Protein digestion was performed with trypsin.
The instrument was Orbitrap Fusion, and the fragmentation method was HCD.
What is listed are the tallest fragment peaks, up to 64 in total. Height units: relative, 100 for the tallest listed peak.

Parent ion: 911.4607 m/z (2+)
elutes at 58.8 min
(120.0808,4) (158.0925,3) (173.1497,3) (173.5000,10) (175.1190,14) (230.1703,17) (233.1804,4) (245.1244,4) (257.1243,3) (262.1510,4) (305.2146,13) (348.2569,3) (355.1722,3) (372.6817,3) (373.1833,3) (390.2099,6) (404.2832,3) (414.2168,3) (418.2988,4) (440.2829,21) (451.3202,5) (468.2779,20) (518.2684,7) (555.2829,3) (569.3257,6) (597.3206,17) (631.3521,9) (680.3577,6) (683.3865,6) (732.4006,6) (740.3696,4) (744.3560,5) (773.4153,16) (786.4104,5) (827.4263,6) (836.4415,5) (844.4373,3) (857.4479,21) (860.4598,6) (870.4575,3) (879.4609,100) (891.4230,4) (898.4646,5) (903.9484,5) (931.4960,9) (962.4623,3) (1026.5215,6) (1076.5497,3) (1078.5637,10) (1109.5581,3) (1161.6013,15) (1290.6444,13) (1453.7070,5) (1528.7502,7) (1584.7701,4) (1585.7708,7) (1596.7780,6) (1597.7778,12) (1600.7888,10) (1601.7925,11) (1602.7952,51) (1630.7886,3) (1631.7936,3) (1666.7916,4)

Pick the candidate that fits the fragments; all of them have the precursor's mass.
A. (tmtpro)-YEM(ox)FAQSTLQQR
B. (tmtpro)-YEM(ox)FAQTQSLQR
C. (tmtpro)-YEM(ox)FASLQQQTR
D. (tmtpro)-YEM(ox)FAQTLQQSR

D, peptide (tmtpro)-YEM(ox)FAQTLQQSR. Matched ions (b and y): 10 for A, 11 for B, 11 for C and 14 for D.

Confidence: 99%
Peak identities: 120.08 [imm F], 158.09 [y1-NH3], 175.12 [y1], 245.12 [y2-NH3], 262.15 [y2], 305.21 [intact tag], 373.18 [y3-NH3], 390.21 [y3], 440.28 [a1], 468.28 [b1], 518.27 [y4], 569.33 [a2], 597.32 [b2], 631.35 [y5], 680.36 [b3-CH4SO], 732.40 [y6], 744.36 [b3], 827.43 [b4-CH4SO], 860.46 [y7], 879.46 [parent-CH4SO^2+], 891.42 [b4], 898.46 [b5-CH4SO], 931.50 [y8], 962.46 [b5], 1026.52 [b6-CH4SO], 1078.56 [y9], 1161.60 [y10-CH4SO], 1290.64 [y11-CH4SO], 1630.79 [b11-NH3], 1631.79 [b11-NH3 isotope]